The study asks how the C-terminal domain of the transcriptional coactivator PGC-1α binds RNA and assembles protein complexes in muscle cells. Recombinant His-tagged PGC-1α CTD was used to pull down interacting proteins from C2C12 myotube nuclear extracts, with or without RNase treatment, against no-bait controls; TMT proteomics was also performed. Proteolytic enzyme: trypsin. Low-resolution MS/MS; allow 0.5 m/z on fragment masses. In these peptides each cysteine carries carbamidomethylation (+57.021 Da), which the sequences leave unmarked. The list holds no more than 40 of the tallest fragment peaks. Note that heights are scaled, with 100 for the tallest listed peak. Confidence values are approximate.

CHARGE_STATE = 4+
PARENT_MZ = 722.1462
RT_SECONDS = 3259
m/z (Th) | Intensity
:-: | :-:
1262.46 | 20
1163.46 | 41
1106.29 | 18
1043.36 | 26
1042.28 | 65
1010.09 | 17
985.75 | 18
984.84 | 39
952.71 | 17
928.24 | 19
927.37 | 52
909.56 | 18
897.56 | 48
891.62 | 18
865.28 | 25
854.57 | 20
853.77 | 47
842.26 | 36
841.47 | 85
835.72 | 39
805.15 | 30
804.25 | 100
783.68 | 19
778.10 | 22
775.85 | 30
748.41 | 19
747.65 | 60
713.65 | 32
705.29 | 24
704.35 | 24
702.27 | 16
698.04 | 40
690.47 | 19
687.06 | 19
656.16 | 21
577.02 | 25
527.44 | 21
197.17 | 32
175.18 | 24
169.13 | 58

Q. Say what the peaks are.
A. a2 (169.13), y1 (175.18), b2 (197.17), y13²⁺ (698.04), y14²⁺ (747.65), y21³⁺ (775.85), y15²⁺ (804.25), y23³⁺ or y8-H2O (841.47), y16²⁺ (853.77), y25³⁺ (897.56), y17²⁺ (927.37), y18²⁺ (984.84), y19²⁺ (1042.28), y20²⁺ (1106.29), y21²⁺ (1163.46), b24-H2O²⁺ or b12-NH3 (1262.46)

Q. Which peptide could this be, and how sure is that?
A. VPPAPVNKDDFVLVQRPGPGLSQEAVR
ID confidence: 99%

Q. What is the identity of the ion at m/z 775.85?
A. Peak m/z 775.85 -> y21³⁺: the last 21 residues (NKDDFVLVQRPGPGLSQEAVR), charge 3+.

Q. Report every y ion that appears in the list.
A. y1, y13, y14, y15, y16, y17, y18, y19, y20, y21 and y25.